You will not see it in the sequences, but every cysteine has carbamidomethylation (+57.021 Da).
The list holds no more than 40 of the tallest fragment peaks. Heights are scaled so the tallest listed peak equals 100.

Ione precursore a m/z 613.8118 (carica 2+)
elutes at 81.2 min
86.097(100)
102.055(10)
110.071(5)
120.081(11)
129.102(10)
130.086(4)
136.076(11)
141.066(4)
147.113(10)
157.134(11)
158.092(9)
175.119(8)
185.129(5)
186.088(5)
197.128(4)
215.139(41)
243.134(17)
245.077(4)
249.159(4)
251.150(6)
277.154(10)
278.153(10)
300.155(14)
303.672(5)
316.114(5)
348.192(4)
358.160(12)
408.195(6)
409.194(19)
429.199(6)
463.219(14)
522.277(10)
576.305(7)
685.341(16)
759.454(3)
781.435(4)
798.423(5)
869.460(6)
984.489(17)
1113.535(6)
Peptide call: LEDAIYIMMK - confident
Mods: none
Elemental formula: C55H91N11O16S2
Theoretical neutral mass: 1225.6087 Da
Precursor mass error: +0.3 ppm
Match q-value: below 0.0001
Species: Streptococcus mutans
Precursor neutral mass: 1225.609 Da
Order not fixed by the main ion series: none
Assignments: 86.10 -> Imm-L/I | 102.06 -> Imm-E | 129.10 -> y1-18 | 130.09 -> y1-17 | 136.08 -> Imm-Y | 147.11 -> y1 | 157.13 -> internal-AI-28 | 185.13 -> internal-AI | 215.14 -> a2 | 243.13 -> b2 | 245.08 -> internal-ED | 249.16 -> internal-IY-28 | 277.15 -> internal-IY | 278.15 -> y2 | 300.16 -> internal-DAI | 316.11 -> internal-EDA | 348.19 -> internal-AIY | 358.16 -> b3 | 408.20 -> internal-YIM | 409.19 -> y3 | 429.20 -> b4 | 463.22 -> internal-DAIY | 522.28 -> y4 | 685.34 -> y5 | 798.42 -> y6 | 869.46 -> y7 | 984.49 -> y8 | 1113.54 -> y9

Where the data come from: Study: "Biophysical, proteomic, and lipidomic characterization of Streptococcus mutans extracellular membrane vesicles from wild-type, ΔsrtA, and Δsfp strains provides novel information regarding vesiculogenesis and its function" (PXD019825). The sample material stems from Streptococcus mutans serotype C. Experimental condition: material: cytoplasmic membrane; medium: Terleckyj defined medium; genotype: wild type. Protein cleavage by trypsin. Measurements were performed with Q Exactive HF as the instrument.